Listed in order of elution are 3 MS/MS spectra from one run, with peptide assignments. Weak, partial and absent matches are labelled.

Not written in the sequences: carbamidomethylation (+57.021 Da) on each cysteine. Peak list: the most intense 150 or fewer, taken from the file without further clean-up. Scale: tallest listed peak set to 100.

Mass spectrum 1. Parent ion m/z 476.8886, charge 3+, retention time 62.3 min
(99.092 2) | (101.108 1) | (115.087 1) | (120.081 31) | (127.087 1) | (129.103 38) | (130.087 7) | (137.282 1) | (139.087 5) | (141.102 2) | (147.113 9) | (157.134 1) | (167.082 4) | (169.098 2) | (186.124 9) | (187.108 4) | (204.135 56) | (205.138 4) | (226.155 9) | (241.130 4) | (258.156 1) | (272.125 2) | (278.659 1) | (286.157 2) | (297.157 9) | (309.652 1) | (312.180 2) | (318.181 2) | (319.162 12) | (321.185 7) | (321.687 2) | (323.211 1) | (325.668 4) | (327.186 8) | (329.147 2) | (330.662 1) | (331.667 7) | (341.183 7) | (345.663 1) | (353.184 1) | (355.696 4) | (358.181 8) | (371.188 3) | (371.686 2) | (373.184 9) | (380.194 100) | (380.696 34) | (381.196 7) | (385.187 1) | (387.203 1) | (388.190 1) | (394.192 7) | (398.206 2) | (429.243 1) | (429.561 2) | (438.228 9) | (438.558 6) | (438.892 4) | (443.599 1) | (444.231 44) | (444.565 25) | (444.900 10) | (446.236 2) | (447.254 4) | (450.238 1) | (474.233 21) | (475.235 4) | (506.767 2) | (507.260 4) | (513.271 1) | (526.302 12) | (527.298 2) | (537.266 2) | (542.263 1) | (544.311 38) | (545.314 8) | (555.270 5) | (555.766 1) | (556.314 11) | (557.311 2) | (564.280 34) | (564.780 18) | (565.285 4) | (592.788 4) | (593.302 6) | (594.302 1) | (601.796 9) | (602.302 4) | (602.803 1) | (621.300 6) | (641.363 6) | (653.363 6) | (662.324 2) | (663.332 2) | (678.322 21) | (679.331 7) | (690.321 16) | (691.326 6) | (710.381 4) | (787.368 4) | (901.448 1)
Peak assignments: 147.113 = y1 +K, 204.135 = y2 +G, 319.162 = y3 +D, 447.254 = y4 +K, 544.311 = y5 +P, 641.363 = y6 +P, 321.185 = y6++, 258.156 = b2 +TR, 373.184 = b3 +D, 474.233 = b4 +T, 621.300 = b5 +F, 129.103 = y1-H2O, 130.087 = y1-NH3, 186.124 = y2-H2O, 187.108 = y2-NH3, 429.243 = y4-H2O, 526.302 = y5-H2O, 312.180 = y6-H2O++, 710.381 = y7-H3PO4, 355.696 = y7-H3PO4++, 537.266 = y10-H3PO4++, 241.130 = b2-NH3, 690.321 = b6-H3PO4, 345.663 = b6-H3PO4++, 787.368 = b7-H3PO4, 394.192 = b7-H3PO4++, 506.767 = b9-H3PO4++, 564.280 = b10-H3PO4++, 592.788 = b11-H3PO4++, 446.236 = a4, 593.302 = a5, 444.231 = p-H3PO4+++, 226.155 = int(PK), 323.211 = int(PPK), 341.183 = int(PKD), 398.206 = int(PKDG), 101.108 = imm K, 120.081 = imm F, 205.138 = y2 M+1, 321.687 = y6++ M+1, 444.565 = p-H3PO4+++ M+1, 444.900 = p-H3PO4+++ M+2, 475.235 = b4 M+1, 545.314 = y5 M+1, 564.780 = b10-H3PO4++ M+1, 565.285 = b10-H3PO4++ M+2, 594.302 = a5 M+1, 691.326 = b6-H3PO4 M+1
Assignment: TRDTFS(ph)PPKDGK
P(correct): 99%
Other possibilities: n/a
Modified residues: phosphorylation on S6
Molecular formula: C58H94N17O23P
Matched intensity: 61%

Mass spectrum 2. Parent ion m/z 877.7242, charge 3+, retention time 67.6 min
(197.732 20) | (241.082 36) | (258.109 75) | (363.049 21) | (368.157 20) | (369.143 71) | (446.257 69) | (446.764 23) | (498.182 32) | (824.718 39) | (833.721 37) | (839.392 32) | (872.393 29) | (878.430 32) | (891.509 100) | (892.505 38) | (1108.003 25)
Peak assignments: 891.509 = y8, 446.257 = y8++, 258.109 = b2 +QE, 241.082 = b2-NH3, 368.157 = b3-H2O, 369.143 = b3-NH3, 498.182 = b4-NH3, 892.505 = y8 M+1
Assignment: QEQEEEDGEIRDTT(ph)PPAPEKPR
P(correct): 50%
Other possibilities: QEQEEEDGEIRDT(ph)TPPAPEKPR (10%); another sequence or form (40%)
The doubt is over which residue is modified.

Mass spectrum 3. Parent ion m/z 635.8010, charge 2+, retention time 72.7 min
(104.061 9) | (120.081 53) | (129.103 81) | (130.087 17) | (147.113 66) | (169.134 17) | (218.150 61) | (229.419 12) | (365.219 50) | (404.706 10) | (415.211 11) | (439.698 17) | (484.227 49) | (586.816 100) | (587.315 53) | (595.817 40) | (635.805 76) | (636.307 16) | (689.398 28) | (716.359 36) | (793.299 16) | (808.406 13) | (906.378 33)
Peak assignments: 147.113 = y1 +K, 218.150 = y2 +A, 365.219 = y3 +F, 689.398 = y6 +PNI, 793.299 = b7, 906.378 = b8 +I, 129.103 = y1-H2O, 130.087 = y1-NH3, 484.227 = b5-H3PO4, 808.406 = b8-H3PO4, 404.706 = b8-H3PO4++, 586.816 = p-H3PO4++, 635.805 = p++, 120.081 = imm F, 587.315 = p-H3PO4++ M+1, 636.307 = p++ M+1
Assignment: SGRNS(ph)PNIFAK
P(correct): 95%
Other possibilities: n/a
Modified residues: phosphorylation on S5
Molecular formula: C51H84N17O19P
Matched intensity: 83%

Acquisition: Sample origin: Caenorhabditis elegans. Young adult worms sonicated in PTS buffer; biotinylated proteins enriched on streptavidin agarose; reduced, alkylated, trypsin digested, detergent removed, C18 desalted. The sample: material: whole animals, neuronal proteins labelled by TurboID; genotype: pan-neuronal pkc-1(A160E) gain of function; pan-neuronal TurboID; time: young adult; extract: streptavidin-enriched proteins, phosphopeptides. Proteins were cut into peptides with trypsin. Instrument: Q Exactive HF, HCD.